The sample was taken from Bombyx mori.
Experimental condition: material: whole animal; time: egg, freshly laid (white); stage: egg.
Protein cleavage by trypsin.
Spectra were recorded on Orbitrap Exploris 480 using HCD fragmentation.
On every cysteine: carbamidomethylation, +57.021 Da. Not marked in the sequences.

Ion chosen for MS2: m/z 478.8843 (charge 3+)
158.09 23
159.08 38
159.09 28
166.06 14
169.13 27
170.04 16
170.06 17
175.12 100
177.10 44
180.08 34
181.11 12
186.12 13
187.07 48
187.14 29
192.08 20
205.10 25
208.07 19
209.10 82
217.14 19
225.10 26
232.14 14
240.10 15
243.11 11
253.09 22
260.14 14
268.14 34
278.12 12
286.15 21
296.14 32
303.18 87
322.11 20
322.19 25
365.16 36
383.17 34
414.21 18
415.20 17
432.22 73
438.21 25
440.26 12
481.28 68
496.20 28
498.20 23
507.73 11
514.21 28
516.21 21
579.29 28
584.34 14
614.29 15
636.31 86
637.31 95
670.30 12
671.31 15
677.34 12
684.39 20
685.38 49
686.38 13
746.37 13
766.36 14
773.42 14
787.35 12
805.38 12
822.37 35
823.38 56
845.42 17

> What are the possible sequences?
AHSSMVGEGFEQR [very high]

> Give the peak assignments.
y1-NH3 = 158.09, int(GE-CO) = 159.08, y1 = 175.12, int(GF-CO) = 177.10, a2 = 181.11, int(GE) = 187.07, int(GF) = 205.10, b2 = 209.10, int(HS) = 225.10, b3-H2O = 278.12, y2-NH3 = 286.15, b3 = 296.14, y2 = 303.18, b4-H2O = 365.16, b4 = 383.17, y3-H2O = 414.21, y3 = 432.22, b5-H2O = 496.20, b5 = 514.21, y4 = 579.29, y5 = 636.31, b7 = 670.30, y7 = 822.37

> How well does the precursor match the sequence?
From the calculated m/z, 478.8859, an error of -3.3 ppm follows.

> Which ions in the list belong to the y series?
y1, y2, y3, y4, y5 and y7.